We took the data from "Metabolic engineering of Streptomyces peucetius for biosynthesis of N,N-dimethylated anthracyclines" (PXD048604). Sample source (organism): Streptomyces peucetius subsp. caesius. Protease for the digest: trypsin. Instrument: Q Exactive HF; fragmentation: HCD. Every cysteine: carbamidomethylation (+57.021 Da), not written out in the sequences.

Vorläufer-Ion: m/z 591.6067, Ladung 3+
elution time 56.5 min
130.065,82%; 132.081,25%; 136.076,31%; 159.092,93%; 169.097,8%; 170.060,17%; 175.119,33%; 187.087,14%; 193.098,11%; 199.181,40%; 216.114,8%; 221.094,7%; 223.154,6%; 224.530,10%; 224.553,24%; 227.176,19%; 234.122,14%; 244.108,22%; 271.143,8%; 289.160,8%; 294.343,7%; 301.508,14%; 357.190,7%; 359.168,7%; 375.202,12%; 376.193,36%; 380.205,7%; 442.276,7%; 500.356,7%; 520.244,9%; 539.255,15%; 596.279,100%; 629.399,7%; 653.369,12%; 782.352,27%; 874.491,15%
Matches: {"ILGWYDNEWGYSNR": "very strong, 99%"}
Modified residues: none
Formula: C82H109N21O24
Theoretical neutral mass: 1771.7954 Da
Intensity explained: 60%
Bonds covered: 7 of 13
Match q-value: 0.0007
Source protein: Type I glyceraldehyde-3-phosphate dehydrogenase (gap, A0ABY6I3E6)
Neutral mass: 1771.798 Da
Order not shown by the fragments: G3-E8
Peak identities: 136.076 = imm. Y, 159.092 = imm. W, 175.119 = y1, 193.098 = int. GY-CO, 199.181 = a2, 216.114 = int. GW-CO, 221.094 = int. GY, 227.176 = b2, 244.108 = int. GW, 289.160 = y2, 357.190 = int. LGW, 359.168 = y3-NH3, 376.193 = y3, 539.255 = y4, 596.279 = y5, 782.352 = y6